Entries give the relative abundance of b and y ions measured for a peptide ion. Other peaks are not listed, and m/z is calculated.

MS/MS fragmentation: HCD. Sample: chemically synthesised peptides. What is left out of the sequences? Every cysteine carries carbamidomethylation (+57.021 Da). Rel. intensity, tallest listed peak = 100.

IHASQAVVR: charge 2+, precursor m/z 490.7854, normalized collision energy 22
434.2434;100 [y_8++],
730.4206;87 [y_7+],
251.1503;83 [b_2+],
322.1874;21 [b_3+],
659.3835;19 [y_6+],
175.1190;4 [y_1+],
444.2929;4 [y_4+],
572.3515;4 [y_5+],
274.1874;2 [y_2+],
409.2194;2 [b_4+],
537.2780;2 [b_5+],
707.3835;2 [b_7+],
806.4519;2 [b_8+],
373.2558;1 [y_3+],
608.3151;1 [b_6+]

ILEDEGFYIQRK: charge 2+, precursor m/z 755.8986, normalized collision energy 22
642.8146;100 [y_10++],
699.3566;71 [y_11++],
227.1754;55 [b_2+],
911.5098;49 [y_7+],
1284.6219;43 [y_10+],
707.4199;38 [y_5+],
1040.5524;35 [y_8+],
471.2449;33 [b_4+],
578.2933;33 [y_9++],
520.7798;28 [y_8++],
1155.5793;28 [y_9+],
544.3566;26 [y_4+],
431.2725;23 [y_3+],
303.2139;17 [y_2+],
600.2875;15 [b_5+],
356.2180;14 [b_3+],
854.4883;14 [y_6+],
682.8459;11 [b_11++],
804.3774;10 [b_7+],
967.4407;8 [b_8+],
147.1128;7 [y_1+],
657.3090;6 [b_6+],
1364.6844;5 [b_11+],
1080.5248;3 [b_9+],
456.2585;2 [y_7++],
1208.5834;2 [b_10+],
1397.7059;1 [y_11+]

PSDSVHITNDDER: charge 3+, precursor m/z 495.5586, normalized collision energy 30
694.3079;100 [y_12++],
749.3060;100 [y_6+],
304.1616;72 [y_2+],
312.1428;52 [b_6++],
862.3901;46 [y_7+],
500.2281;35 [y_8++],
623.2784;32 [b_6+],
650.7918;24 [y_11++],
648.2584;23 [y_5+],
175.1190;15 [y_1+],
999.4490;14 [y_8+],
593.2784;12 [y_10++],
486.2195;11 [b_5+],
419.1885;10 [y_3+],
591.2571;10 [b_11++],
185.0921;9 [b_2+],
300.1190;8 [b_3+],
368.6848;8 [b_7++],
387.1510;7 [b_4+],
534.2155;6 [y_4+],
736.3624;4 [b_7+],
476.2302;3 [b_9++],
533.7437;3 [b_10++],
549.7623;3 [y_9++],
375.1566;1 [y_6++]

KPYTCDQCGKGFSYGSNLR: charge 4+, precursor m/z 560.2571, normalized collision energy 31
546.2994;100 [y_5+],
765.3236;30 [b_6+],
489.2780;27 [y_4+],
709.3628;19 [y_6+],
402.2459;17 [y_3+],
673.3195;15 [y_12++],
490.2660;11 [b_4+],
175.1190;9 [y_1+],
226.1550;9 [b_2+],
721.8132;9 [b_12++],
648.2790;7 [b_11++],
796.3948;7 [y_7+],
288.2030;6 [y_2+],
389.2183;6 [b_3+],
593.3042;6 [y_11++],
650.2966;6 [b_5+],
893.3822;6 [b_7+],
1000.4847;6 [y_9+],
355.1850;5 [y_6++],
245.1426;4 [y_4++],
273.6534;3 [y_5++],
383.1654;3 [b_6++],
794.8622;3 [y_14++],
1053.4128;3 [b_8+],
1110.4343;3 [b_9+],
447.1947;2 [b_7++],
564.7935;2 [y_10++],
619.7682;2 [b_10++],
737.3488;2 [y_13++],
875.3716;2 [b_15++],
846.8609;1 [b_14++],
943.4632;1 [y_8+]

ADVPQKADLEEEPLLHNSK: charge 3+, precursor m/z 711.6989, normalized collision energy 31
808.4676;100 [y_7+],
404.7374;57 [y_7++],
924.4785;52 [y_16++],
485.2467;39 [y_4+],
598.3307;30 [y_5+],
187.0713;19 [b_2+],
711.4148;18 [y_6+],
348.1878;17 [y_3+],
712.3568;17 [y_12++],
1067.5367;16 [b_10+],
1066.5527;15 [y_9+],
825.4101;14 [b_8+],
811.9229;13 [y_14++],
937.5101;13 [y_8+],
938.4942;13 [b_9+],
286.1397;12 [b_3+],
711.8410;10 [b_13++],
1196.5793;10 [b_11+],
1325.6219;8 [b_12+],
1195.5953;7 [y_10+],
147.1128;5 [y_1+],
234.1448;5 [y_2+],
1308.6794;5 [y_11+],
598.7933;4 [b_11++],
747.8754;4 [y_13++],
875.9521;4 [y_15++],
974.0128;4 [y_17++],
1423.7063;4 [y_12+],
243.1270;3 [y_4++],
413.2087;3 [b_8++],
533.7800;3 [y_9++],
534.2720;3 [b_10++],
639.3461;3 [b_6+],
710.3832;3 [b_7+],
1494.7434;3 [y_13+],
383.1925;2 [b_4+],
469.7507;2 [b_9++],
663.3146;2 [b_12++],
654.8433;1 [y_11++],
1622.8384;1 [y_14+]

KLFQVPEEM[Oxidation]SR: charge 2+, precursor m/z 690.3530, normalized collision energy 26
764.3243;100 [y_6+],
616.3817;35 [b_5+],
1138.5198;28 [y_9+],
863.3928;22 [y_7+],
991.4513;13 [y_8+],
1251.6038;11 [y_10+],
242.1863;8 [b_2+],
517.3133;4 [b_4+],
569.7635;4 [y_9++],
175.1190;3 [y_1+],
409.1864;2 [y_3+],
538.2290;2 [y_4+],
626.3055;2 [y_10++],
842.4771;2 [b_7+],
667.2715;1 [y_5+],
971.5197;1 [b_8+]

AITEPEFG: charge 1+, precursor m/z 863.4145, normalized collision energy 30
449.2031;100 [y_4+],
286.1761;15 [b_3+],
185.1284;14 [b_2+],
223.1077;12 [y_2+],
352.1503;5 [y_3+],
415.2187;5 [b_4+],
641.3141;3 [b_6+],
512.2715;2 [b_5+]

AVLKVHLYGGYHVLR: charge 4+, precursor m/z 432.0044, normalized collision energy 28
518.9683;100 [y_13+++],
481.2736;33 [y_12+++],
482.7536;28 [y_8++],
387.2714;22 [y_3+],
607.8251;21 [y_10++],
171.1128;18 [b_2+],
401.2219;18 [y_7++],
262.6688;16 [y_4++],
657.3593;15 [y_11++],
405.5525;13 [y_10+++],
438.5753;13 [y_11+++],
288.2030;12 [y_2+],
539.2957;10 [y_9++],
551.9911;10 [y_14+++],
524.3303;9 [y_4+],
801.4366;8 [y_7+],
964.4999;8 [y_8+],
175.1190;7 [y_1+],
648.4191;5 [b_6+],
721.4068;5 [y_12++],
1077.5840;5 [y_9+],
324.7132;4 [b_6++],
372.7112;4 [y_6++],
344.2005;3 [y_5++],
446.9154;2 [b_12+++],
519.8083;2 [b_10++],
744.4152;2 [y_6+],
359.8662;1 [y_9+++],
381.2552;1 [b_7++],
511.3603;1 [b_5+],
601.3400;1 [b_11++]

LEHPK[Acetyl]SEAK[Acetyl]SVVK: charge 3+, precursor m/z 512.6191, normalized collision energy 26
673.4243;100 [y_6+],
578.8323;80 [y_10++],
602.3872;75 [y_5+],
647.3511;64 [b_5+],
432.2816;55 [y_4+],
380.1928;51 [b_3+],
711.8830;43 [y_12++],
889.4989;33 [y_8+],
324.1792;31 [b_5++],
863.4258;31 [b_7+],
802.4669;30 [y_7+],
147.1128;28 [y_1+],
432.2165;27 [b_7++],
734.3832;25 [b_6+],
246.1812;19 [y_2+],
367.6952;18 [b_6++],
337.2158;17 [y_6++],
301.6972;13 [y_5++],
552.7878;12 [b_9++],
467.7351;11 [b_8++],
934.4629;11 [b_8+],
596.3038;10 [b_10++],
243.1339;9 [b_2+],
1156.6572;8 [y_10+],
345.2496;7 [y_3+],
445.2531;5 [y_8++],
1104.5684;3 [b_9+],
401.7371;1 [y_7++],
695.3723;1 [b_12++],
1191.6005;1 [b_10+]

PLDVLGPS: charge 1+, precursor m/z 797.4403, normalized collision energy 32
326.1711;100 [b_3+],
425.2395;79 [b_4+],
538.3235;18 [b_5+],
203.1026;14 [y_2+],
211.1441;13 [b_2+],
260.1241;11 [y_3+],
595.3450;8 [b_6+],
373.2082;5 [y_4+]

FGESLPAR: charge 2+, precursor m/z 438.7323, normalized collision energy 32
729.3890;100 [y_7+],
543.3250;68 [y_5+],
343.2088;57 [y_3+],
672.3675;35 [y_6+],
205.0972;33 [b_2+],
175.1190;18 [y_1+],
456.2929;16 [y_4+],
334.1397;7 [b_3+],
246.1561;3 [y_2+],
421.1718;3 [b_4+]